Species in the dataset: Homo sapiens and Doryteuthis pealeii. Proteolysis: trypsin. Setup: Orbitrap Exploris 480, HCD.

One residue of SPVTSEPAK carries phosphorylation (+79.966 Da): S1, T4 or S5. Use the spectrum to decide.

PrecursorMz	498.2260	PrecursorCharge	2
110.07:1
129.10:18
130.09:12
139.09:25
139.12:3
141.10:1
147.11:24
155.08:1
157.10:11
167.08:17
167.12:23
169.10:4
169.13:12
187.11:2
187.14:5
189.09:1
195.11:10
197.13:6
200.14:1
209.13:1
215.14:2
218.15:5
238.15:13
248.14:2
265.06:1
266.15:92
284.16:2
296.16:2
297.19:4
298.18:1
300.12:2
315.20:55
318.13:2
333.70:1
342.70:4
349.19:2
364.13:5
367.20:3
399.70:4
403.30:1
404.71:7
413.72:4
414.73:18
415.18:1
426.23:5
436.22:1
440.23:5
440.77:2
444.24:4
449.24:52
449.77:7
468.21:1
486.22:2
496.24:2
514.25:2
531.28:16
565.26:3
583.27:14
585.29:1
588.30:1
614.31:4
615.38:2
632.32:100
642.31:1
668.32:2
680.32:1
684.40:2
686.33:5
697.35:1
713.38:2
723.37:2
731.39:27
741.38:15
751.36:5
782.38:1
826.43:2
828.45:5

The modification is placed on S1, which gives S(ph)PVTSEPAK. What is seen for y8²⁺ at 414.73, y6 at 632.32 and y7 at 731.39 fits S1 and does not fit T4. The evidence from y8²⁺ at 414.73, y6 at 632.32 and y7 at 731.39 fits S1 and not S5.

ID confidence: 0.99
Peak labels: y6 at 632.32 | b3-H3PO4 at 266.15 | y3 at 315.20 | prec-H3PO4²⁺ at 449.24 | y7 at 731.39 | y1 at 147.11 | y1-H2O at 129.10 | y8²⁺ at 414.73 | b2-H3PO4 at 167.08 | y5 at 531.28 | b6-H3PO4 at 583.27 | y1-NH3 at 130.09 | internal PV-CO at 169.13 | internal PV at 197.13 | y8 at 828.45 | y4-H2O at 426.23 | b8-H3PO4 at 751.36 | y2 at 218.15 | b3 at 364.13 | internal PA at 169.10 | y6-H2O at 614.31 | y4 at 444.24 | y3-H2O at 297.19 | b4-H3PO4 at 367.20 | internal TSE at 318.13 | internal TSE-H2O at 300.12 | y5-NH3 at 514.25 | y7-H2O at 713.38 | internal PA-CO at 141.10 | internal TSEP at 415.18 | y3-NH3 at 298.18 | b2 at 265.06 | y2-H2O at 200.14 | internal TS at 189.09 | b7-H3PO4 at 680.32